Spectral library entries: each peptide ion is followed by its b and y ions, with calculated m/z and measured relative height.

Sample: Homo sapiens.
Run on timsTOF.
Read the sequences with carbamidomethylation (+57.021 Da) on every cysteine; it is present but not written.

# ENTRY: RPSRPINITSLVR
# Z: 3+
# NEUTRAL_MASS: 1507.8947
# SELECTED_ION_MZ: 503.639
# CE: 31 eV
|m/z|Height|annotation|
|:---|:---|:---|
|411.241|27|b7++|
|474.303|100|y4|
|561.823|54|b10++|
|575.351|58|y5|
|618.365|54|b11++|
|628.378|39|y11++|
|667.899|30|b12++|
|676.904|42|y12++|
|688.435|11|y6|
|802.478|27|y7|
|1012.615|25|y9|

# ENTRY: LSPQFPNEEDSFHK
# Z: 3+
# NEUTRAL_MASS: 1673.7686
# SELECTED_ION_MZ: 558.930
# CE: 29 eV
|m/z|Height|annotation|
|:---|:---|:---|
|431.240|40|y3|
|518.272|29|y4|
|551.744|100|y9++|
|573.303|38|b5|
|625.278|51|y10++|
|633.299|30|y5|
|670.356|51|b6|
|689.307|18|y11++|
|737.833|56|y12++|
|762.342|15|y6|
|781.350|41|y13++|
|891.384|25|y7|
|1005.427|16|y8|
|1102.480|47|y9|
|1249.548|47|y10|
|1377.607|18|y11|

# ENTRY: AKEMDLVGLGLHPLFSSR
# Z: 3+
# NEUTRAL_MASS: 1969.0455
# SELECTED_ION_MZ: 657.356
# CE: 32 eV
|m/z|Height|annotation|
|:---|:---|:---|
|329.182|15|b3|
|422.227|53|y7++|
|507.280|77|y9++|
|507.768|50|b10++|
|563.822|57|y10++|
|592.333|70|y11++|
|609.336|41|y5|
|632.840|62|b12++|
|641.867|12|y12++|
|698.409|44|y13++|
|706.388|67|y6|
|821.443|37|y15++|
|843.447|100|y7|
|844.423|34|b8|
|885.964|38|y16++|
|957.507|21|b9|
|1013.553|45|y9|
|1014.529|15|b10|
|1126.637|52|y10|
|1127.613|23|b11|
|1183.658|21|y11|

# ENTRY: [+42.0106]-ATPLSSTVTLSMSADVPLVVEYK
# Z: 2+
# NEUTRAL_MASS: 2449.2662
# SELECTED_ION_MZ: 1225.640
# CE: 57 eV
|m/z|Height|annotation|
|:---|:---|:---|
|310.176|36|y2|
|439.219|46|y3|
|538.287|32|y4|
|750.440|100|y6|
|847.492|91|y7|
|1061.588|36|y9|
|1132.625|81|y10|
|1219.657|46|y11|
|1437.729|22|y13|

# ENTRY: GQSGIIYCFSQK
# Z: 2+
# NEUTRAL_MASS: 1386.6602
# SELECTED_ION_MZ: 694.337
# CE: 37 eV
|m/z|Height|annotation|
|:---|:---|:---|
|362.203|43|y3|
|443.225|51|b5|
|509.272|79|y4|
|669.302|94|y5|
|832.366|100|y6|
|945.450|93|y7|
|1026.471|39|b9|
|1058.534|64|y8|
|1115.555|48|y9|
|1202.587|16|y10|

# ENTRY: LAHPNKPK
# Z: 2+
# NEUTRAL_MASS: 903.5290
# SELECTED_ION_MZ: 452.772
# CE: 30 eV
|m/z|Height|annotation|
|:---|:---|:---|
|322.187|51|b3|
|372.261|33|y3|
|419.240|26|b4|
|486.303|37|y4|
|583.356|100|y5|
|661.378|50|b6|
|720.415|55|y6|
|791.452|52|y7|